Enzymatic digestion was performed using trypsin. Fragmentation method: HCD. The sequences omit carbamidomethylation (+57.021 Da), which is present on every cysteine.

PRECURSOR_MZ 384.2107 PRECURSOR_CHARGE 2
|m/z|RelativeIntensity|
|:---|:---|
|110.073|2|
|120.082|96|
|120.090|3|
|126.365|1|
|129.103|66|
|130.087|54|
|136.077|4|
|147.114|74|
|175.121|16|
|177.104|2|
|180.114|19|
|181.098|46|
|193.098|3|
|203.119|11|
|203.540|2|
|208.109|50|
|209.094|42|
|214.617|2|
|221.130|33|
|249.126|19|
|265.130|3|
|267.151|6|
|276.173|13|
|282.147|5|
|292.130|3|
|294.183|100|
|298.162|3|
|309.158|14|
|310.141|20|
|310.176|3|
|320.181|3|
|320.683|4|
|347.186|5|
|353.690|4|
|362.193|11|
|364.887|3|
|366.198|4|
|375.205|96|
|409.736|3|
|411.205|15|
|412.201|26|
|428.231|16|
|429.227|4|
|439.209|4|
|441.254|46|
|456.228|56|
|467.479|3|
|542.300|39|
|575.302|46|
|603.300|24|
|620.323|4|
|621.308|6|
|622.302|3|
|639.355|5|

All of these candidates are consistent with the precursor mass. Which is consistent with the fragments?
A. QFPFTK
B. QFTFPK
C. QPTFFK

C, that is, QPTFFK. b and y ion matches: 4 for A, 4 for B and 7 for C.

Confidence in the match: firm, 99%
Labelled peaks: [(294.183, "y2"), (375.205, "p-H2O²⁺"), (120.082, "Imm-F"), (147.114, "y1"), (129.103, "y1-H2O"), (456.228, "b4-H2O"), (130.087, "y1-NH3"), (208.109, "b2-H2O"), (441.254, "y3"), (209.094, "b2-NH3"), (542.300, "y4"), (221.130, "int(TF-CO)"), (603.300, "b5-H2O"), (310.141, "b3-NH3"), (249.126, "int(TF)"), (309.158, "b3-H2O"), (276.173, "y2-H2O"), (621.308, "b5"), (639.355, "y5"), (320.181, "y5²⁺")]